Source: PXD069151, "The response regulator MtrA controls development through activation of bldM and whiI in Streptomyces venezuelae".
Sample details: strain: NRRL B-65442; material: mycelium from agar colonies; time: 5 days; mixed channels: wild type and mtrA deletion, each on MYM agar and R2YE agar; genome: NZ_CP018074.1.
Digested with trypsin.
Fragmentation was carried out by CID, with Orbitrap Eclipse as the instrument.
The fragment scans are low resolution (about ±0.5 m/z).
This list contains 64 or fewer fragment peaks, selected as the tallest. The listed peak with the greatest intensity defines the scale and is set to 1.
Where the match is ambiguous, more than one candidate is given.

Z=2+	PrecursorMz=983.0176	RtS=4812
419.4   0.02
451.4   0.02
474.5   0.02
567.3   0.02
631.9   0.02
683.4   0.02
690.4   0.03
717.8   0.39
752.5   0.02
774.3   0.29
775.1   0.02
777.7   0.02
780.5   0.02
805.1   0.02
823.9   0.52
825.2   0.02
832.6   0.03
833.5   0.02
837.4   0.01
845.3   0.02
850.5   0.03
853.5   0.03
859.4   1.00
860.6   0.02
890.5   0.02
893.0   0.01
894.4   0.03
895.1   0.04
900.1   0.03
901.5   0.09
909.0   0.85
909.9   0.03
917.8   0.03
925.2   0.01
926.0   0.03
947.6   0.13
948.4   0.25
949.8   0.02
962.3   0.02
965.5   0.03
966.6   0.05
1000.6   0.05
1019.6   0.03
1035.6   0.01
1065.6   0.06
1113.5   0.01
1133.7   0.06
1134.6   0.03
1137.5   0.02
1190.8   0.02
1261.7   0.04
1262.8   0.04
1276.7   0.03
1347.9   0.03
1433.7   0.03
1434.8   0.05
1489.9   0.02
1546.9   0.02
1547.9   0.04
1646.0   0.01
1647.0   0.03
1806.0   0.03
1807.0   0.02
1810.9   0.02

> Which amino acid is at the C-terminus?
Residue: methionine (M).

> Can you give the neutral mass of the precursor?
1964.021 Da. Working: subtract the proton mass 1.00728 from the m/z, then multiply by 2.

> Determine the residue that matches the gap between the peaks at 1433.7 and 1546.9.
The gap is 113.2, which matches leucine or isoleucine (L/I), residue mass 113.1.

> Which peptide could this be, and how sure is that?
* [TMTpro]-REEIDSVGAGDIVAVM | 98%

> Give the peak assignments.
419.4	y4+
947.6	b5+
1190.8	b8+
1261.7	b9+
1433.7	b11+
717.8	b11++
1546.9	b12+
774.3	b12++
1646.0	b13+
823.9	b13++
859.4	b14++
909.0	b15++
1000.6	y11-H2O+

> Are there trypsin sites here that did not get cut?
1, after R1.